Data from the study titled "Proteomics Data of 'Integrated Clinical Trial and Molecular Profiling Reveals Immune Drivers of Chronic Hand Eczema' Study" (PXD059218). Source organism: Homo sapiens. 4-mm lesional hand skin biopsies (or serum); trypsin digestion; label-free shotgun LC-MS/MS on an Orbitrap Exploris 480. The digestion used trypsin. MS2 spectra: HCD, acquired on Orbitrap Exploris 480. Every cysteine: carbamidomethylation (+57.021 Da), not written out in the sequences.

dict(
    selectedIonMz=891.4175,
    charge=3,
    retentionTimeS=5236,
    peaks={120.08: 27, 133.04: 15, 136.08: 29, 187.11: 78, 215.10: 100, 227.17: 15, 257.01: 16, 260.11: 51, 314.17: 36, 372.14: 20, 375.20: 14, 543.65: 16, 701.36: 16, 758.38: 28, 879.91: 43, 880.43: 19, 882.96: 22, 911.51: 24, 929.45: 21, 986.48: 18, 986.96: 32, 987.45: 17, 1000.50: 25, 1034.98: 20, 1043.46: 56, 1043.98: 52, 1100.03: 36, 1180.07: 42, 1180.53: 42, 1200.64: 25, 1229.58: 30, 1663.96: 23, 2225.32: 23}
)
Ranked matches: {"DVVCLNDVSCYFSLLEGGRPEDK": "90%"}
Explained intensity: 59% | Backbone bonds with an ion: 9 of 22 | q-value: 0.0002 | Protein match: Diacylglycerol kinase alpha (DGKA, P23743) | Residues: 92-114 | Species: Homo sapiens | Observed mass: 2671.231 Da | Order taken from the database: D1-V2, D7-F12, S13-L14, L15-E16, G18-K23
What each peak is:
  120.08 Imm-F
  133.04 Imm-C(cam)
  136.08 Imm-Y
  187.11 a2
  215.10 b2
  227.17 int(LL)
  260.11 int(VC)
  314.17 b3
  701.36 y6
  758.38 y7
  986.48 y17++
  1000.50 y9
  1034.98 y18-NH3++
  1043.46 y18++
  1100.03 y19++
  1200.64 y11
  1229.58 y21++